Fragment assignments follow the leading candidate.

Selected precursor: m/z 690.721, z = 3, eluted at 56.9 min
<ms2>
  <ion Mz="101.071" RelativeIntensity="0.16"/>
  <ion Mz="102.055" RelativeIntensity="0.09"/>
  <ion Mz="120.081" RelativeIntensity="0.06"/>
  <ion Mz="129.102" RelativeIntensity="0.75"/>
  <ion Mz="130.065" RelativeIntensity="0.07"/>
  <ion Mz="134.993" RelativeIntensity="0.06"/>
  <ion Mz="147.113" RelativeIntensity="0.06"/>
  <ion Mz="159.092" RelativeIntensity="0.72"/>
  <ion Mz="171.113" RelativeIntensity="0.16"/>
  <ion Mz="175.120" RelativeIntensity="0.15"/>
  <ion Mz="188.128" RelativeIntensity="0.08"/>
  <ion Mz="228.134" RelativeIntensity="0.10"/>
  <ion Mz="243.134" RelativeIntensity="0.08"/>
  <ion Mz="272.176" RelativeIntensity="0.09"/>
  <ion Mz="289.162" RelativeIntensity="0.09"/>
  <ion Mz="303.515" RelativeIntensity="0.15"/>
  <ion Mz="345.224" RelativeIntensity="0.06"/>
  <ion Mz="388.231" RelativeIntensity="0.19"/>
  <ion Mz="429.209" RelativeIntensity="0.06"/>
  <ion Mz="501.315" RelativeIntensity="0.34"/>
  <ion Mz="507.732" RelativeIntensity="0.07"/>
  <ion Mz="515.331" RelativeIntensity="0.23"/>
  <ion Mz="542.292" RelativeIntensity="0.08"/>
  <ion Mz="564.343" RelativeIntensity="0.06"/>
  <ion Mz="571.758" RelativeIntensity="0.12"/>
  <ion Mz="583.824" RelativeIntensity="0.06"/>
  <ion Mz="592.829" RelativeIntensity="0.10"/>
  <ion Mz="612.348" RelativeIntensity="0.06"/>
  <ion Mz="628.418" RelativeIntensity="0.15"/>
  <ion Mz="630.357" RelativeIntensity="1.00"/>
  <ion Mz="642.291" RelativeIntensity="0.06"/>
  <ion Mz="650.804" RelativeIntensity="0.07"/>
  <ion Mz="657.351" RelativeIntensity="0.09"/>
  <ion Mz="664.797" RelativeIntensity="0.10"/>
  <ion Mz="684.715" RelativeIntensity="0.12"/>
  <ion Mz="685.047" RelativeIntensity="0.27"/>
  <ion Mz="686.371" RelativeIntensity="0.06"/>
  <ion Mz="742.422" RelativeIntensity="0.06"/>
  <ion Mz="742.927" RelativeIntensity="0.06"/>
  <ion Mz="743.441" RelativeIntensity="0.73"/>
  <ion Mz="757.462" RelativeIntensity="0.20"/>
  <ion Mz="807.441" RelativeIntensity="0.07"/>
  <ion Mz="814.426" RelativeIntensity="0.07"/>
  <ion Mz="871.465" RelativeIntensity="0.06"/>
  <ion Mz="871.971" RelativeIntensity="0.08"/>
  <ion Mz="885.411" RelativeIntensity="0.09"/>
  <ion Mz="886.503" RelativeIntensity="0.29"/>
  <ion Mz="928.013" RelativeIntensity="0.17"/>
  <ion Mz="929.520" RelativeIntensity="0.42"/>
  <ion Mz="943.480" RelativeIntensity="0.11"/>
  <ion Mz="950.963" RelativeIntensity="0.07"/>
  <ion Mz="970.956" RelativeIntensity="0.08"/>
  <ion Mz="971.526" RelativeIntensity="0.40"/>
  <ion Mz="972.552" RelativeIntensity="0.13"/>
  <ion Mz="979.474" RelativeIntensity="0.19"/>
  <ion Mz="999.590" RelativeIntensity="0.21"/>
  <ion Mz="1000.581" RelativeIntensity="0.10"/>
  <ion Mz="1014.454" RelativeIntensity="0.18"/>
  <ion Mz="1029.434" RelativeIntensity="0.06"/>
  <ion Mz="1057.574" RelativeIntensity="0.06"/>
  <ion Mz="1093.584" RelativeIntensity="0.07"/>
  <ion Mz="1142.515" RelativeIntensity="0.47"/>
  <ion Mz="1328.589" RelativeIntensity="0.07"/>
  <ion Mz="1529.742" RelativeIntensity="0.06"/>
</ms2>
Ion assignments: y17^2+ 971.53 | y8 886.50 | p-17^3+ 685.05 | y5 515.33 | y9 999.59 | y7 757.46 | y16^2+ 928.01 | immonium Q 101.07 | y1 175.12 | y6 628.42 | p-18^3+ 684.72 | b8 943.48 | b10^2+ 592.83 | internal GLG 228.13 | b11^2+ 657.35 | immonium E 102.06 | y15^2+ isotope 871.97 | b7 814.43 | y13^2+ isotope 742.93 | b10-18^2+ 583.82 | b6 686.37 | y10^2+ 564.34 | y15^2+ 871.47 | y13^2+ 742.42 | y3 345.22
Candidates, best first:
  KSLEEVQEKLEELGLGLR - 99%
Mods: none
Elemental formula: C90H156N24O31

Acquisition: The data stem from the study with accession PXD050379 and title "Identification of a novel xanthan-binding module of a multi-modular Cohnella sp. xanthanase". The sample analysed here came from Cohnella sp. The protease here was trypsin. Instrument = Q Exactive HF; fragmentation = HCD.